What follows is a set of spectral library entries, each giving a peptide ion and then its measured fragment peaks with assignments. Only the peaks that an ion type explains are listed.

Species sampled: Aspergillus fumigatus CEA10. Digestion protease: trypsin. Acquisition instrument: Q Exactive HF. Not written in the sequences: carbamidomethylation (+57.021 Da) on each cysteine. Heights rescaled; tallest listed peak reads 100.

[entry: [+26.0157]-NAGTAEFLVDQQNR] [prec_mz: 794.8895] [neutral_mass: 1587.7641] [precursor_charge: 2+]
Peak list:
120.081|61 imm(F)
141.067|25 b1
175.119|50 y1
184.108|100 a2
212.103|98 b2
269.125|72 b3
352.163|56 b4-H2O
370.173|27 b4
423.198|39 b5-H2O
545.280|75 y4
660.307|39 y5
759.374|51 y6
872.458|47 y7
1019.534|52 y8
1148.578|53 y9
1219.594|53 y10
1377.685|33 y12
Certainty: 0.90